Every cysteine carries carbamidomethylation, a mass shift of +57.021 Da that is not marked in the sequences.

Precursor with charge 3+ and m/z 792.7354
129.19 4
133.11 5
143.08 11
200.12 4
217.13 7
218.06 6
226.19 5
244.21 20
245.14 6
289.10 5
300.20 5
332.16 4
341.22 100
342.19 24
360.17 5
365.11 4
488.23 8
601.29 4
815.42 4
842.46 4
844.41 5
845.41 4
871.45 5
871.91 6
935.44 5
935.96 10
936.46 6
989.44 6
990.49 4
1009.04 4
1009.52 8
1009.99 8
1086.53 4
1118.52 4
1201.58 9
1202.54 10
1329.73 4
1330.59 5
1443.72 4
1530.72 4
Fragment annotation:
y2+ +PK	244.21
y3+ +P	341.22
y4+ +F	488.23
y7+ +NEL	844.41
y9+ +EL	1086.53
y10+ +D	1201.58
y11+ +K	1329.73
y15++	871.45
y17++ +GA	935.44
y18++ +F	1009.04
b2+ +AA	143.08
b3+ +G	200.12
b4+ +C	360.17
y1-H2O+	129.19
y2-H2O+	226.19
a4+	332.16
Peptide candidates: {"AAGCFGALGELKDELNELFPPK": "99%"}
Modified residues: only the fixed ones | Chemical formula: C107H166N26O33S | Monoisotopic mass: 2375.1831 Da | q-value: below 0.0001 | Protein match: Carboxymuconolactone decarboxylase (Tery_5022, Q10UZ0) | Species: Trichodesmium erythraeum | Observed mass: 2375.184 Da | Order not fixed by the main ion series: G6-A7, L8-L11, E14-L15, N16-L18, P21-K22

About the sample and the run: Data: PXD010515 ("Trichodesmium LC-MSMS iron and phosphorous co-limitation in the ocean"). Biological source: Trichodesmium erythraeum IMS101. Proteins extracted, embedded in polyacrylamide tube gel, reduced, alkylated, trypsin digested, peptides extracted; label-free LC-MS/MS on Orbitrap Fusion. Recorded for this sample: strain: IMS101. The protease here was trypsin. What were the spectra measured on? Orbitrap Fusion. Low-resolution MS/MS; allow 0.5 m/z on fragment masses.